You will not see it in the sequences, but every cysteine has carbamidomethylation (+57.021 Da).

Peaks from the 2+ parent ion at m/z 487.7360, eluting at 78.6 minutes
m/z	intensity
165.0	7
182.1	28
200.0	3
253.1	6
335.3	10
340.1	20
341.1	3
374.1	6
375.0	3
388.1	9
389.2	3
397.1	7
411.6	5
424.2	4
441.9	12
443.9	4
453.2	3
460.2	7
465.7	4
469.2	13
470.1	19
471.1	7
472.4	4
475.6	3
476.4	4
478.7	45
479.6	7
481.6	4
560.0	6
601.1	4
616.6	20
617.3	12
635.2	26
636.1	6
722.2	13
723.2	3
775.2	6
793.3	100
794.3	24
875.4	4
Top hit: M(+15.99)IIGGFSAY (0.99)
Mods: oxidation on M1 | Theoretical neutral mass: 973.4579 Da | Precursor error: -0.5 ppm | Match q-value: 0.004 | From protein: Serine hydroxymethyltransferase (glyA, Q8XA55) | Protein positions: 169-177 | Organism: Escherichia coli | Precursor neutral mass: 973.457 Da | Cleavage: one end was not made by the enzyme | Order not shown by the fragments: M1-I3, G4-F6
Explained peaks: 165.0 = y1-NH3, 182.1 = y1, 253.1 = y2, 340.1 = y3, 374.1 = b3, 460.2 = a5, 469.2 = y4-H2O, 470.1 = b5-H2O, 471.1 = b5-H2O M+1, 478.7 = precursor-H2O++, 601.1 = y6, 617.3 = b6-H2O, 635.2 = b6, 636.1 = b6 M+1, 722.2 = b7, 723.2 = b7 M+1, 775.2 = b8-H2O, 793.3 = b8, 794.3 = b8 M+1

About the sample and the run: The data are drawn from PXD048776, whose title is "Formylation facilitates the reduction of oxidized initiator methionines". Species sampled: Escherichia coli. In vitro reduction of oxidized formylated substrate by MsrA or MsrB; peptides analysed on a 30 cm C18 nanoLC column with an Easy nLC-1200 coupled to an Orbitrap Fusion Lumos, positive mode, data-dependent acquisition with CID ion-trap MS2. Sample details: method: C18 nanoLC, Orbitrap Fusion Lumos, positive mode, DDA CID. enzyme=trypsin. Fragment ions were generated by CID. Expect fragment mass errors of up to 0.5 m/z.